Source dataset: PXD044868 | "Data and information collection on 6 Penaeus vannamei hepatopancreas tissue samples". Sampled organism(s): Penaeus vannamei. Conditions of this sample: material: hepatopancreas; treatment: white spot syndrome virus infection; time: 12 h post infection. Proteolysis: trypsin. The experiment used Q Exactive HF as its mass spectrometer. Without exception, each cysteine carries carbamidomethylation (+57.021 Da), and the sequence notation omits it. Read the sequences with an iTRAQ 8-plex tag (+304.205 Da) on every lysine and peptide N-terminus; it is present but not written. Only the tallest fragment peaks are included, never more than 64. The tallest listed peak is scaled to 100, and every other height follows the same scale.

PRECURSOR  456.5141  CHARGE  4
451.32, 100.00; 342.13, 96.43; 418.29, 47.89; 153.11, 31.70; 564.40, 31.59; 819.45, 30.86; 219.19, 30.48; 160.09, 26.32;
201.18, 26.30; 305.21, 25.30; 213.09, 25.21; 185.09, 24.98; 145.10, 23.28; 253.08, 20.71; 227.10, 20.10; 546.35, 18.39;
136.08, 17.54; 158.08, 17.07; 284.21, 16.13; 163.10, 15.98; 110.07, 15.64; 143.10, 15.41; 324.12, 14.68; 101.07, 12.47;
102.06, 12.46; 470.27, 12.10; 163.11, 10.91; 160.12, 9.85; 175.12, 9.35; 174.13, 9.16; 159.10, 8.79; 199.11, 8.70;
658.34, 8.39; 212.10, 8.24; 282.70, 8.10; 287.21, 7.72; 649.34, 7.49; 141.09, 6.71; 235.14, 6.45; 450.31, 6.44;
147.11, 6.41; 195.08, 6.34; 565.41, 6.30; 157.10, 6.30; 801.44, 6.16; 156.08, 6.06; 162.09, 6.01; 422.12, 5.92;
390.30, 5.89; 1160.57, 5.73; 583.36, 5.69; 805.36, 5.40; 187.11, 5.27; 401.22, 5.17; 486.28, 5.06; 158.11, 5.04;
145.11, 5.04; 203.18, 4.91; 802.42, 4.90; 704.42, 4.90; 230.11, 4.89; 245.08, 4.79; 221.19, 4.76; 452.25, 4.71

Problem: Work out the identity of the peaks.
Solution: y1 at 451.32; y2 at 564.40; y2^2 at 282.70; b1 at 418.29; b2 at 546.35; b4 at 704.42; b5 at 819.45; b8 at 1160.57; b5-H2O at 801.44; b5-NH3 at 802.42; a1 at 390.30; prec-NH3^4 at 452.25; internal DPE-H2O at 324.12; internal DPE at 342.13; imm. Q at 101.07; imm. E at 102.06; cleaved tag at 305.21

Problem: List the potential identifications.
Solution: LQGTDPEDVIK (confidence 0.99)

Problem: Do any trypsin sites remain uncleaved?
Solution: It has none.

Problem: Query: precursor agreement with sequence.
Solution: The deviation from the calculated m/z of 456.5147 is -1.3 ppm.